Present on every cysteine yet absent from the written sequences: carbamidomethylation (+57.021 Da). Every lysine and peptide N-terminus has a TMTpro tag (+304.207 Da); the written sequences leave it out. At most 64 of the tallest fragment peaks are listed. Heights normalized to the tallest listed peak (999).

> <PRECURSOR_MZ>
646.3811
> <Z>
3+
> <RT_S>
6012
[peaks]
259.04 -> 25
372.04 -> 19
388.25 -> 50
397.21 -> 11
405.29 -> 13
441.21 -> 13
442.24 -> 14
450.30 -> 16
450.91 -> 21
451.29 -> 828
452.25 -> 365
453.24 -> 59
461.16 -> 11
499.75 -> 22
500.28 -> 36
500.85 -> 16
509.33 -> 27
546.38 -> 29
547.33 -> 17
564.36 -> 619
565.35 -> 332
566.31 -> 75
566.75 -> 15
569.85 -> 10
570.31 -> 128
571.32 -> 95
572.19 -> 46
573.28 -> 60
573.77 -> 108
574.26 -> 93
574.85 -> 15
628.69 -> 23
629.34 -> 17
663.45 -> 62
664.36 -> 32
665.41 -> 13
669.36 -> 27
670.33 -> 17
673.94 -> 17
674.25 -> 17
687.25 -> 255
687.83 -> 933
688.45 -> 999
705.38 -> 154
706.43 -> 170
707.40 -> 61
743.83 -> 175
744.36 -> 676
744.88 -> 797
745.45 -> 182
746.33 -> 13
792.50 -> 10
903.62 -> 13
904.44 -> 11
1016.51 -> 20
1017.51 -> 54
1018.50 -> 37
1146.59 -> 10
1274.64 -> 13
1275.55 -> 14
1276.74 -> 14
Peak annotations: {"y1": 451.29, "y2": 564.36, "y3": 663.45, "b3": 705.38, "b6": 1016.51, "b7²⁺": 573.77, "b9²⁺": 687.83, "b10²⁺": 744.36, "y2-H2O": 546.38, "y6-NH3": 1017.51, "b6-H2O²⁺": 499.75, "y3 iso1": 664.36, "y6-NH3 iso1": 1018.50}
Peptide call: WDVPTLEEVLK [very strong, 99%]
Calculated monoisotopic mass: 1936.1167 Da; Precursor mass error: +2.5 ppm; Matched intensity: 45%; Cleavages seen: 6 of 10; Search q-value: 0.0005; From protein: glycerophosphodiester phosphodiesterase (KY5_1352c, A0A291Q3N0); Order not shown by the fragments: W1-V3, P4-L6

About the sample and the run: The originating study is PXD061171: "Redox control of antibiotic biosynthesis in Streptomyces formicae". The analysed material came from Streptomyces formicae. Sample conditions: material: whole-cell biomass; medium: SFM agar; time: 5 days growth. Digest: trypsin. Instrument: Orbitrap Eclipse, CID. Fragment m/z values are accurate only to about 0.5.